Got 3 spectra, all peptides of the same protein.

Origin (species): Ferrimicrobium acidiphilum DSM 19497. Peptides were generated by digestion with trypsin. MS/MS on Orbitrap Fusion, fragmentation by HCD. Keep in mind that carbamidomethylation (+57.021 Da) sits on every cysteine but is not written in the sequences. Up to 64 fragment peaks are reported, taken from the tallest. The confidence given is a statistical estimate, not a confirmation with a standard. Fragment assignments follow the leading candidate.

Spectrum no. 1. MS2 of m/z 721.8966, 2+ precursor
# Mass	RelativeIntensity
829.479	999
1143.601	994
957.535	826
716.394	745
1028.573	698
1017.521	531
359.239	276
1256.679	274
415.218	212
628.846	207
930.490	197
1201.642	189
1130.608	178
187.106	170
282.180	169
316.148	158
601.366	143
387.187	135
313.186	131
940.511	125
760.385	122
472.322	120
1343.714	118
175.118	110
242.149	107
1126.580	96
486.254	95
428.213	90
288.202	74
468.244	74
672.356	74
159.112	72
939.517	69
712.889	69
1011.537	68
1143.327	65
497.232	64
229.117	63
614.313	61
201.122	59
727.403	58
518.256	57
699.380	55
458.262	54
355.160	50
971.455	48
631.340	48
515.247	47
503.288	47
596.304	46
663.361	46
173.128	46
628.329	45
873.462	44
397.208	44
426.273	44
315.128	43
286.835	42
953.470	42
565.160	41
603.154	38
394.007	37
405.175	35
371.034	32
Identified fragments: 175.118 y1, 288.202 y2, 359.239 y3, 472.322 y4, 601.366 y5, 716.394 y6, 829.479 y7, 957.535 y8, 1028.573 y9, 1143.601 y10, 1256.679 y11, 628.846 y11(2+), 1343.714 y12, 672.356 y12(2+), 187.106 b2, 415.218 b4, 486.254 b5, 614.313 b6, 727.403 b7, 971.455 b9, 939.517 y8-H2O, 940.511 y8-NH3, 1011.537 y9-NH3, 1126.580 y10-NH3, 663.361 y12-H2O(2+), 282.180 b3-H2O, 397.208 b4-H2O, 468.244 b5-H2O, 596.304 b6-H2O, 159.112 a2, 458.262 a5, 712.889 p-H2O(2+), 173.128 int SL-CO, 201.122 int SL, 229.117 int LD, 315.128 int DAQ, 316.148 int SLD, 387.187 int SLDA, 428.213 int LDAQ
Peptide matches:
1. VSLDAQLDEIALR [very strong]
Likely interfering peptide: AAVAISGIEILDDR (2+, m/z 721.90): 242.149 b3, 313.186 b4, 405.175 y3, 426.273 b5, 518.256 y4, 631.340 y5, 760.385 y6, 873.462 y7, 930.490 y8, 1017.521 y9, 1130.608 y10, 1201.642 y11

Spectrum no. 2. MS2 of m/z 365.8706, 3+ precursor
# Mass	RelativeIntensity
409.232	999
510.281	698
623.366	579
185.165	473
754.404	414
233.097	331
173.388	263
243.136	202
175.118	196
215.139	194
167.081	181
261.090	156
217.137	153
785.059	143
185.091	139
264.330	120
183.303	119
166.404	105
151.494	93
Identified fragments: 175.118 y1, 409.232 y3, 510.281 y4, 623.366 y5, 754.404 y6, 185.165 a2, 215.139 int IT, 233.097 int EM-CO, 243.136 int IE, 261.090 int EM
Peptide matches:
1. VIEMITPHR [very strong]

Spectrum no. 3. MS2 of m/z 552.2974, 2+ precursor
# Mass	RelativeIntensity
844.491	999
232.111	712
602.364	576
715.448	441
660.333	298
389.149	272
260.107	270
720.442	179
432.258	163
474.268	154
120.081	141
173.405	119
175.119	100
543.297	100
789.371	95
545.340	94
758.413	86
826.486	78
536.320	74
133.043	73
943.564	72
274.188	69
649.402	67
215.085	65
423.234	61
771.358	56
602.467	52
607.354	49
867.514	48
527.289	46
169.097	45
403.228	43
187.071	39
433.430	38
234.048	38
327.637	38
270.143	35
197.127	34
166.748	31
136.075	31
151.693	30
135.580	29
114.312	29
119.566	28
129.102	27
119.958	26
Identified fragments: 175.119 y1, 432.258 y4, 545.340 y5, 602.364 y6, 715.448 y7, 844.491 y8, 943.564 y9, 260.107 b2, 389.149 b3, 826.486 y8-H2O, 133.043 a1, 232.111 a2, 543.297 p-H2O(2+)
Peptide matches:
1. CVELGIGSLR [very strong]
Likely interfering peptide: IATHILAFEGEAEVR (3+, m/z 552.63): 274.188 y2, 403.228 y3, 423.234 b4, 474.268 y4, 536.320 b5, 649.402 b6, 660.333 y6, 720.442 b7, 789.371 y7, 867.514 b8

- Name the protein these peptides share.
  Magnesium-chelatase 38 kDa subunit (bchI2, A0A0D8FRT8).

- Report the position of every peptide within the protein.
  VSLDAQLDEIALR (219-231), CVELGIGSLR (232-241), VIEMITPHR (270-278).

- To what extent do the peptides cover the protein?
  Coverage: 32 of 573 residues, 6%.